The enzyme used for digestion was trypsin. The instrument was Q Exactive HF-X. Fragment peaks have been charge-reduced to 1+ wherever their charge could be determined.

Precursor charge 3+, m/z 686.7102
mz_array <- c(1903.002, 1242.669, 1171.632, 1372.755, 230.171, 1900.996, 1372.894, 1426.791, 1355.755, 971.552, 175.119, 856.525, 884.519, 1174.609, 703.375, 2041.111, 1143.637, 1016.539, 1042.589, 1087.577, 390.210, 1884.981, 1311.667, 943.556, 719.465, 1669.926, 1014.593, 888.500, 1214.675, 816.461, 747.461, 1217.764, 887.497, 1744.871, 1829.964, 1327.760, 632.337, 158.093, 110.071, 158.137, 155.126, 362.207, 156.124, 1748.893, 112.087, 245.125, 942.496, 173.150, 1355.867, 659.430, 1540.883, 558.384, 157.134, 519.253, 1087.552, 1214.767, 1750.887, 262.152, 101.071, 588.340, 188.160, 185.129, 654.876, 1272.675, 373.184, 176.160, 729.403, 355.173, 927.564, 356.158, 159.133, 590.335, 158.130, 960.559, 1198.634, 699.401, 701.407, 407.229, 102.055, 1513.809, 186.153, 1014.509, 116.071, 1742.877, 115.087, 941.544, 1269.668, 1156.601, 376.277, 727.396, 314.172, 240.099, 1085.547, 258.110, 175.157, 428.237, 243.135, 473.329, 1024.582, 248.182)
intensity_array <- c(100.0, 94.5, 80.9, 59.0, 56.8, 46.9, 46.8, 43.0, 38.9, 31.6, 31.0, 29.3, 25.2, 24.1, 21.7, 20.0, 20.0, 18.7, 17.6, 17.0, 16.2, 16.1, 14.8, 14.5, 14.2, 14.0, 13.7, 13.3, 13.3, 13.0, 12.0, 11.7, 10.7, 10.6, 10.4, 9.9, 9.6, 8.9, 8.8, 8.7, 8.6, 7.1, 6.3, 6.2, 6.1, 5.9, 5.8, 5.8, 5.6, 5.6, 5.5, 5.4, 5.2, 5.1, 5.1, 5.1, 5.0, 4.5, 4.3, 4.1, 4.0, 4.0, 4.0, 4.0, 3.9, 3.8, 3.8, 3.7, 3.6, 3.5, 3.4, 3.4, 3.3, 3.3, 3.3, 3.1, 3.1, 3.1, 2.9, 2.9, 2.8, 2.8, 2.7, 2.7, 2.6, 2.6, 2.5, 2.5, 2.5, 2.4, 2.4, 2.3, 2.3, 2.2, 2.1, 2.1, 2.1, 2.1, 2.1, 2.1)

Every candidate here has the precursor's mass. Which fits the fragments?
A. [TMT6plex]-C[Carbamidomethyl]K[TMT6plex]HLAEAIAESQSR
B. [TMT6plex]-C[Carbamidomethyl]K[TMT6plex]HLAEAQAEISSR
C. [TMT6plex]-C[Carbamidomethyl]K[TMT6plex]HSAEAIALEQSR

Best fit: C

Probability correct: 0.99
Fragment ions: Q immonium at 101.071, E immonium at 102.055, H immonium at 110.071, R-NH3 immonium at 112.087, internal AI-CO at 157.134, y1-NH3 at 158.093, y1 at 175.119, internal AI at 185.129, tag ion at 230.171, internal EQ-H2O at 240.099, internal LE at 243.135, y2-NH3 at 245.125, internal EQ at 258.110, y2 at 262.152, internal EAI at 314.172, a1 at 362.207, y3-NH3 at 373.184, y3 at 390.210, y4 at 519.253, y5 at 632.337, y6 at 703.375, a2 at 719.465, b2 at 747.461, y7 at 816.461, a3 at 856.525, b3 at 884.519, y8 at 887.497, a4 at 943.556, b4 at 971.552, a5 at 1014.593, y9 at 1016.539, b5-H2O at 1024.582, b5 at 1042.589, y10 at 1087.577, a6 at 1143.637, y11-H2O at 1156.601, b6 at 1171.632, y11 at 1174.609, a7 at 1214.675, b7 at 1242.669, y12 at 1311.667, a8 at 1327.760, b8 at 1355.755, b9 at 1426.791